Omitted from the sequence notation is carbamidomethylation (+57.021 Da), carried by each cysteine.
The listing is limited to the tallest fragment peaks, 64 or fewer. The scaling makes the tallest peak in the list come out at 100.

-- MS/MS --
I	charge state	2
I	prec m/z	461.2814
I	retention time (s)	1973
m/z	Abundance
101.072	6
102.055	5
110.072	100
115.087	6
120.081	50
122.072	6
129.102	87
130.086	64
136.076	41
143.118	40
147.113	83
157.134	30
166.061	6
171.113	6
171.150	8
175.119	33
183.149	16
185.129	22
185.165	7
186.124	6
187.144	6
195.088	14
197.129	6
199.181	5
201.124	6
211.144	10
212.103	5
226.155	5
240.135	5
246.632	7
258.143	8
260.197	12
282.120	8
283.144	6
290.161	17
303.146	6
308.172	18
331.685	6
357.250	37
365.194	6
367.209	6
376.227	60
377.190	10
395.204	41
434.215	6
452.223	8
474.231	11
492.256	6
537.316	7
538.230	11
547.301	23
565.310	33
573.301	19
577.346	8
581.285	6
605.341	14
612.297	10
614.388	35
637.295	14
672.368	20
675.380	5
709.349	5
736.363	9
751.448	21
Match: AVHGSLPIK [confident]
Molecular formula: C42H72N12O11; Error: +4.2 ppm; Share of listed intensity explained: 64%; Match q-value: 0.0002; From protein: Pre-mRNA-processing factor 39 (PRPF39, Q86UA1); Residues: 556-564; Protein's organism: Homo sapiens
Matched peaks:
110.072 → immonium H
129.102 → y1-18
130.086 → y1-17
143.118 → a2
147.113 → y1
171.113 → b2
183.149 → internal LP-28
195.088 → internal HG
201.124 → internal SL
211.144 → internal LP
240.135 → internal GSL-18
258.143 → internal GSL
260.197 → y2
282.120 → internal HGS
290.161 → b3-18
308.172 → b3
331.685 → b7^2
357.250 → y3
365.194 → b4
376.227 → y7^2
395.204 → internal HGSL
434.215 → b5-18
452.223 → b5
537.316 → a6
547.301 → b6-18
565.310 → b6
614.388 → y6
751.448 → y7

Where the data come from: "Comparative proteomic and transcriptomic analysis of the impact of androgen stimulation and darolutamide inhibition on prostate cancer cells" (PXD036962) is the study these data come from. Species of origin: Homo sapiens. Recorded for this sample: strain: VCaP; material: prostate cancer cell line. Enzymatic digestion was performed using trypsin. Tandem mass spectra were obtained on Q Exactive Plus by means of HCD fragmentation.